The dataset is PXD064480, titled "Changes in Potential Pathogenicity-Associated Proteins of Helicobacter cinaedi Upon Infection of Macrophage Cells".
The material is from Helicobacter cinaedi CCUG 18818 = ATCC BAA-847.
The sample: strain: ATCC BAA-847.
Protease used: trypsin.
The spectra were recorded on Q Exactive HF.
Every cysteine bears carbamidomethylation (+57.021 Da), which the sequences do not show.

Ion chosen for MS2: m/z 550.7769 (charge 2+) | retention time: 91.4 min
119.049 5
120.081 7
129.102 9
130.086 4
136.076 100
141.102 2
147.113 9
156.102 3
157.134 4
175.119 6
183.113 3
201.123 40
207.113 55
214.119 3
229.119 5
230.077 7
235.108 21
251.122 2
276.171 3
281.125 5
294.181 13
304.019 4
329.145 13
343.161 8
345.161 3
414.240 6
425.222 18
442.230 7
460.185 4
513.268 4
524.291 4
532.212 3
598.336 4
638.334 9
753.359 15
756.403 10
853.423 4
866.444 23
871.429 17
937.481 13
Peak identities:
y1 +K 147.113
y2 +F 294.181
y3 +M 425.222
y4 +V 524.291
y5 +N 638.334
y6 +D 753.359
y7 +L 866.444
y8 +A 937.481
b2 +YA 235.108
y1-H2O 129.102
y1-NH3 130.086
y2-H2O 276.171
a2 207.113
LD-CO internal 201.123
NV internal 214.119
LD internal 229.119
DN internal 230.077
DNV internal 329.145
LDN internal 343.161
NVM internal 345.161
LDNV internal 442.230
DNVM internal 460.185
imm F 120.081
imm Y 136.076
Rank 1: YALDNVMFK
Confidence: firm, 99%
PTMs: none
Formula: C51H77N11O14S
Error: +1.8 ppm
Residues whose order the peaks leave open: none